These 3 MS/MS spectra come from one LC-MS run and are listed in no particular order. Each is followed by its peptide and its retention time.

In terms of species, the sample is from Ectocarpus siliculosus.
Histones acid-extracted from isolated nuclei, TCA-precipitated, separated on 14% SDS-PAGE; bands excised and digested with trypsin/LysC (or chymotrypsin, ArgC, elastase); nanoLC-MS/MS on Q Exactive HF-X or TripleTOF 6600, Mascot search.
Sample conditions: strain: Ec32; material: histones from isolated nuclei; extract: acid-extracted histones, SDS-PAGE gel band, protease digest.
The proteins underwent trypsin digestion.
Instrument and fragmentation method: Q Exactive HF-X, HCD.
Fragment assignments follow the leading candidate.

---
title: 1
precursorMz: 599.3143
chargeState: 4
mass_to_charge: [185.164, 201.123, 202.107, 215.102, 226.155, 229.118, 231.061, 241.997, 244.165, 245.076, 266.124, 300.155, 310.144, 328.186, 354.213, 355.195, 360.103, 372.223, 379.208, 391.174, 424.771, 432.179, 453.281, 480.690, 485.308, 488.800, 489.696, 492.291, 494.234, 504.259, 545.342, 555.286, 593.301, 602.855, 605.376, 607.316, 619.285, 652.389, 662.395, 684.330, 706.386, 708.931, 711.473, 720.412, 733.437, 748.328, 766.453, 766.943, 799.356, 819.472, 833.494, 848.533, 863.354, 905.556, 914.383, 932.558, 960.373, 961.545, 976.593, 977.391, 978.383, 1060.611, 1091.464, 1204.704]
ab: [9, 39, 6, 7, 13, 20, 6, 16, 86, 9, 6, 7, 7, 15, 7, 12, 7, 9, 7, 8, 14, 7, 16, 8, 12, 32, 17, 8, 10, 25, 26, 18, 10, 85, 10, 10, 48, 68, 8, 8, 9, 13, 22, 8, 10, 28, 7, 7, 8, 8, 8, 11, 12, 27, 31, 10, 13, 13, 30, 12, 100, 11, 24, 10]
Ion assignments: 201.123 internal SL, 215.102 internal VD, 226.155 y2-H2O, 229.118 internal LD, 231.061 internal N[Deamidated]D, 244.165 y2, 245.076 internal DE, 266.124 internal AGH, 300.155 internal DIA, 310.144 b5^2, 328.186 internal DLV, 354.213 y3-H2O, 355.195 y3-NH3, 360.103 internal DEN[Deamidated], 372.223 y3, 379.208 internal IAGH, 391.174 b3, 424.771 y7^2, 432.179 b7^2, 453.281 y8^2, 480.690 b8-H2O^2, 485.308 y4, 488.800 y9^2, 489.696 b8^2, 504.259 b4, 545.342 y10^2, 555.286 b5-CH4SO, 602.855 y11^2, 619.285 b5, 652.389 y12^2, 684.330 b6-CH4SO, 708.931 y13^2, 711.473 y6, 748.328 b6, 799.356 b7-CH4SO, 848.533 y7, 863.354 b7, 905.556 y8, 914.383 b8-CH4SO, 960.373 b8-H2O, 976.593 y9, 978.383 b8, 1091.464 b9, 1204.704 y11
Suggested sequence: M[Oxidation]RSLDEN[Deamidated]DLVDIAGHILLQPK (prob. 0.99)
RT: 83.1 min

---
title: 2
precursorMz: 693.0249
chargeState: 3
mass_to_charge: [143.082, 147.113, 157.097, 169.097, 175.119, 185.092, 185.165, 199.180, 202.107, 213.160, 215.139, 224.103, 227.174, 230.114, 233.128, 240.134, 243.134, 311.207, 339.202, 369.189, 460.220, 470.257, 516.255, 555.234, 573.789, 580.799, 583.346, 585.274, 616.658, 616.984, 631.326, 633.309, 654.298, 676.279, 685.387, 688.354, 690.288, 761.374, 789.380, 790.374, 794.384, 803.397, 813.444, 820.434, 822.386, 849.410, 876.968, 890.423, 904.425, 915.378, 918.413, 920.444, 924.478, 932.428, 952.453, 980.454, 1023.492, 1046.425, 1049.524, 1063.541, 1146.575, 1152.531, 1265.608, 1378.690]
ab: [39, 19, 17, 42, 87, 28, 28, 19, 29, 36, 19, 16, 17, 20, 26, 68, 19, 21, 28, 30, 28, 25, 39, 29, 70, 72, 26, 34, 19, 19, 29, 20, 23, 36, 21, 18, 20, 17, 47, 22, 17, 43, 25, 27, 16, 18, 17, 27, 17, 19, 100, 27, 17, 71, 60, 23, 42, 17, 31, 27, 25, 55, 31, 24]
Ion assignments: 143.082 b2, 147.113 y1, 230.114 b3, 616.658 y17^3, 631.326 y5, 633.309 y11^2, 794.384 y6, 924.478 y17^2, 952.453 y8, 1023.492 y9, 1152.531 y10, 1265.608 y11, 1378.690 y12
Suggested sequence: AASPGTTILIEAGTYHEAFK (prob. 0.99)
RT: 65.4 min

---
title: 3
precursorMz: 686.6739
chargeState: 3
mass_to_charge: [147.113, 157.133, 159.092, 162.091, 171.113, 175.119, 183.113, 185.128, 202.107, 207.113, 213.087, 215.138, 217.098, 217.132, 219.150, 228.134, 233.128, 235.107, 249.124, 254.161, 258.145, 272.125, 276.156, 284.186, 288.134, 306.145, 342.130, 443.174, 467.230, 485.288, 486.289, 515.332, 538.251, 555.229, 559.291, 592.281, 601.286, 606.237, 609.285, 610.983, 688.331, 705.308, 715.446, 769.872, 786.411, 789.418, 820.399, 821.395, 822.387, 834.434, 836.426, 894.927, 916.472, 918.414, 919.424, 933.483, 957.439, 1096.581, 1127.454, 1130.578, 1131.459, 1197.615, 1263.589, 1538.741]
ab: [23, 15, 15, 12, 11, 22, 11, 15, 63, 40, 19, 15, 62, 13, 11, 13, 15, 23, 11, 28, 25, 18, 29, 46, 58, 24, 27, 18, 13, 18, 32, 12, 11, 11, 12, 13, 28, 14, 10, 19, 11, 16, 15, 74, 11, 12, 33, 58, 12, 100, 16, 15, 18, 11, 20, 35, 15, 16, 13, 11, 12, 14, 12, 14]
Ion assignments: 147.113 y1, 207.113 a2, 217.098 b2-H2O, 235.107 b2, 258.145 y2-H2O, 276.156 y2, 288.134 b3-H2O, 306.145 b3, 342.130 internal PDE, 538.251 y4, 559.291 internal PKAFD, 606.237 internal PDETY, 609.285 y5, 688.331 internal PKAFDE, 705.308 internal PDETYV, 769.872 y13^2, 820.399 y14^2, 834.434 y7, 916.472 y8-NH3, 1096.581 y9, 1197.615 y10, 1538.741 y13
Suggested sequence: FSALTPDETYVPKAFDEK (prob. 0.99)
RT: 65.4 min